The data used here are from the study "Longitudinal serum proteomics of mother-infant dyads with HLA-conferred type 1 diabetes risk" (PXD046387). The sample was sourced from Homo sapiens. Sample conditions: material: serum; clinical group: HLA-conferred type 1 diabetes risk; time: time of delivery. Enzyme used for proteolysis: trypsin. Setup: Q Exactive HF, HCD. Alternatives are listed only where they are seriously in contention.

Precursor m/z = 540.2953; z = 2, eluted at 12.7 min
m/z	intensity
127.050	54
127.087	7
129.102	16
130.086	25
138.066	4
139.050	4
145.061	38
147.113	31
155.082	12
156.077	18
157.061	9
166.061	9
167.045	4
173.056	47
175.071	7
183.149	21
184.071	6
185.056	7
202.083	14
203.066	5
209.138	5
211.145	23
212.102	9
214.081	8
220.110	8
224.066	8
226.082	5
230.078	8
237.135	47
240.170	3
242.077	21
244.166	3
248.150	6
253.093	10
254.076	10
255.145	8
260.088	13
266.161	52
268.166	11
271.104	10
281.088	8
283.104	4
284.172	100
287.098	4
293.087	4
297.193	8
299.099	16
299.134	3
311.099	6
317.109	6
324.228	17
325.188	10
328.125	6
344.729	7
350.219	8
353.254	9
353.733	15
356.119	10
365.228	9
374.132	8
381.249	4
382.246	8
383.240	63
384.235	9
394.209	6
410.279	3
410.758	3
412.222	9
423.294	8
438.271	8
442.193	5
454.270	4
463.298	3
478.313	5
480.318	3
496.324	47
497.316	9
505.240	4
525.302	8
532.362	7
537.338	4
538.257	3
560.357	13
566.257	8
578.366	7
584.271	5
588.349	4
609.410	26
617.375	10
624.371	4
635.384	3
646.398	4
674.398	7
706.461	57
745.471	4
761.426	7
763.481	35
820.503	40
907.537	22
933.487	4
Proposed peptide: GDSGGPLIVHK (99%)
Modifications: none
Formula: C47H78N14O15
Calculated mass: 1078.5771 Da
Error: -1.0 ppm
Cleavages seen: 9 of 10
Protein: Complement factor B (CFB, P00751)
Species: Homo sapiens
Measured neutral mass: 1078.576 Da
Marked peaks:
  147.113 y1
  284.172 y2
  383.240 y3
  496.324 y4
  609.410 y5
  706.461 y6
  353.733 y6²⁺
  763.481 y7
  382.246 y7²⁺
  820.503 y8
  410.758 y8²⁺
  907.537 y9
  454.270 y9²⁺
  173.056 b2
  260.088 b3
  317.109 b4
  374.132 b5
  584.271 b7
  933.487 b10
  129.102 y1-H2O
  130.086 y1-NH3
  266.161 y2-H2O
  365.228 y3-H2O
  478.313 y4-H2O
  242.077 b3-H2O
  299.099 b4-H2O
  356.119 b5-H2O
  566.257 b7-H2O
  145.061 a2
  127.087 int GP-CO
  155.082 int GP
  175.071 int DS-CO
  183.149 int PL-CO
  184.071 int SGG-H2O
  185.056 int DS-H2O
  202.083 int SGG
  203.066 int DS
  209.138 int VH-CO
  211.145 int PL
  212.102 int GGP
  237.135 int VH
  268.166 int GPL
  299.134 int SGGP
  324.228 int PLI
  325.188 int GGPL
  350.219 int IVH
  381.249 int GPLI
  423.294 int PLIV
  560.357 int PLIVH